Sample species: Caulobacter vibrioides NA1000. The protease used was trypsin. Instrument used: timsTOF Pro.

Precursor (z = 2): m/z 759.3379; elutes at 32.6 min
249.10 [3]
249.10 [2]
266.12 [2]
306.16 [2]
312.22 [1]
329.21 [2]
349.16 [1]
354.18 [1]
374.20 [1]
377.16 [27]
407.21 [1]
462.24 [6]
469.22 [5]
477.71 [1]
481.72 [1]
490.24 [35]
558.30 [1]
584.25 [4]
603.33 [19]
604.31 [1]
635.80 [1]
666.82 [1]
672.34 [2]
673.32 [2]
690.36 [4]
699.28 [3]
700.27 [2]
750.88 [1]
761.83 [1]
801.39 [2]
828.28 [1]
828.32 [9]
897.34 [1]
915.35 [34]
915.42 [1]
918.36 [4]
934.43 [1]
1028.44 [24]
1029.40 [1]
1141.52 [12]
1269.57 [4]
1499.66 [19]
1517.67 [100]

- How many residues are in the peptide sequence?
  Length: 12 residues.

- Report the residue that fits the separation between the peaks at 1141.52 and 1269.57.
  The difference is 128.05, which corresponds to glutamine (Q), residue mass 128.06.

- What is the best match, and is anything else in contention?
  [Gln->pyro-Glu]-QHQLLSEDDYMR
Chance of being right: 99%

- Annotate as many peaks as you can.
  * 1517.67 = prec
* 490.24 = b4
* 915.35 = y7
* 377.16 = b3
* 1028.44 = y8
* 603.33 = b5
* 1141.52 = y9
* 828.32 = y6
* 462.24 = a4
* 469.22 = y3
* 1269.57 = y10
* 584.25 = y4
* 690.36 = b6
* 699.28 = y5
* 249.10 = b2
* 801.39 = b7-H2O
* 672.34 = b6-H2O
* 306.16 = y2
* 934.43 = b8
* 349.16 = a3
* 897.34 = y7-H2O

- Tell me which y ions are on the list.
  y2, y3, y4, y5, y6, y7, y8, y9 and y10.

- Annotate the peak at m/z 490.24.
  The m/z 490.24 peak is b4, meaning the first 4 residues (QHQL), charge 1+.